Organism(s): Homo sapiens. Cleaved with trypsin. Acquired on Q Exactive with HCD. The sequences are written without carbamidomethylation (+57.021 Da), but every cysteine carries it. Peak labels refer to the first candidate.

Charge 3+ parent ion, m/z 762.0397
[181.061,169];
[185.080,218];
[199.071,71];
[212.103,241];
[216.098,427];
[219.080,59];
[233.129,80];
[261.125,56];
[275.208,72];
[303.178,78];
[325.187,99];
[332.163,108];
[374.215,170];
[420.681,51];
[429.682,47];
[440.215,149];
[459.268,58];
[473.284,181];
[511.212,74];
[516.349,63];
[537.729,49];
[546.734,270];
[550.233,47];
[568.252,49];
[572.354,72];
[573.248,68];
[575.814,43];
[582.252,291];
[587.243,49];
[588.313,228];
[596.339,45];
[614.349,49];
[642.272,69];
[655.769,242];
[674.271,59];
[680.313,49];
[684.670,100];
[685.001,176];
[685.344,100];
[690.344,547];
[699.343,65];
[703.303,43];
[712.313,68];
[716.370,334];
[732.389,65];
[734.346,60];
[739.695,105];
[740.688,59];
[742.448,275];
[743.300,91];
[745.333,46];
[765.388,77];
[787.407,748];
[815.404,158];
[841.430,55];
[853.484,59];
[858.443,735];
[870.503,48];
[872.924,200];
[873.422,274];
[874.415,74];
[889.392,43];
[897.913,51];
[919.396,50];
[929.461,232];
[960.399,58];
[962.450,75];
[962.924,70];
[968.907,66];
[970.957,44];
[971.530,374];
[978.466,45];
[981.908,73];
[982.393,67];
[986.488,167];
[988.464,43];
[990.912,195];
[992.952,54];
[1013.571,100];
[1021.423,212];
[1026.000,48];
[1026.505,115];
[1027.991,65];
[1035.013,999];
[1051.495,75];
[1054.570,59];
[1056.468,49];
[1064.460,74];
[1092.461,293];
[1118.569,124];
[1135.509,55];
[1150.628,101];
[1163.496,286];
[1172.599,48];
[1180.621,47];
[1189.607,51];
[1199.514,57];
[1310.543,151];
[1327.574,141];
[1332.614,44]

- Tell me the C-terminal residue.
  Lysine, i.e. K.

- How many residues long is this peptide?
  19 residues.

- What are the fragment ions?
  275.208,y2+
516.349,y4+
742.448,y6+
870.503,y7+
1013.571,y8+
1150.628,y9+
575.814,y9++
815.404,y13++
872.924,y14++
929.461,y15++
986.488,y16++
1035.013,y17++
690.344,y17+++
216.098,b2+
853.484,y7-NH3+
1026.000,y17-H2O++
1026.505,y17-NH3++
199.071,b2-NH3+
325.187,internal-PNL
440.215,internal-PNLD
596.339,internal-PELQK
873.422,y14++ isotope

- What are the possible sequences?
  SQPNLDTCAFHE(+14.02)QPELQKK
Match probability: 90%